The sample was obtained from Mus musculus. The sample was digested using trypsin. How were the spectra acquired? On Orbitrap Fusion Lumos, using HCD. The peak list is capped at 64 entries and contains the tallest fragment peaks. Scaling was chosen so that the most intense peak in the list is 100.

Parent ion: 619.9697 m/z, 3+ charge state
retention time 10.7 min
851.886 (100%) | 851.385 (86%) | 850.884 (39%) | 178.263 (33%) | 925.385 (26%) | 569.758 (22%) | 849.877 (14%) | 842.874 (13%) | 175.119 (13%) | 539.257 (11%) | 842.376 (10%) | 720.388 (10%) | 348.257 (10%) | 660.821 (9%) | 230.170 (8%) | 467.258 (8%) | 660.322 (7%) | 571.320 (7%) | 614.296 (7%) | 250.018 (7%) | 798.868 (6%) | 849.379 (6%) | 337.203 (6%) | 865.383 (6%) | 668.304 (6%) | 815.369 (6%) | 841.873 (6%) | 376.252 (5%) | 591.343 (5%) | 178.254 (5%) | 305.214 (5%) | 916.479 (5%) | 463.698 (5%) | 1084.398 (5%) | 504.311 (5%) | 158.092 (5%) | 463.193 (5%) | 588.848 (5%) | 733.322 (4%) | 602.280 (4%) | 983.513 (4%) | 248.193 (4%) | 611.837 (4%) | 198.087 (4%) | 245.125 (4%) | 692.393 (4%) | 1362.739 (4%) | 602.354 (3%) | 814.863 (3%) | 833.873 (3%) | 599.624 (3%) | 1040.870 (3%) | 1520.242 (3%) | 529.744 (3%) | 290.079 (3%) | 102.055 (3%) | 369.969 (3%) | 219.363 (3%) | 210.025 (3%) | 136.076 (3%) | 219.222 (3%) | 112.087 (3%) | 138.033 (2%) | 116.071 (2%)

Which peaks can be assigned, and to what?
- 175.119: y1 +R
- 539.257: y4 +YNS
- 668.304: y5 +E
- 925.385: y7 +PC(cam)
- 463.193: y7²⁺
- 569.758: y9²⁺ +GR
- 376.252: b1 +(tmtpro)-A
- 504.311: b2 +Q
- 591.343: b3 +S
- 720.388: b4 +E
- 467.258: b6²⁺ +GR
- 660.322: b9²⁺ +PC(cam)E
- 798.868: b11²⁺ +YN
- 158.092: y1-NH3
- 245.125: y2-NH3
- 916.479: b6-NH3
- 833.873: b12-NH3²⁺
- 348.257: a1
- 692.393: a4
- 614.296: p-NH3³⁺
- 102.055: immonium E
- 112.087: immonium R-NH3
- 136.076: immonium Y
- 305.214: whole tag
- 463.698: y7²⁺ iso1
- 660.821: b9²⁺ iso1

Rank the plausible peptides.
(tmtpro)-AQSEGRPC(cam)EYNSR - 99%

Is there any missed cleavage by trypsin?
None.

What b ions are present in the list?
b1, b2, b3, b4, b6, b9 and b11.

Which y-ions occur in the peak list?
y1, y4, y5, y7 and y9.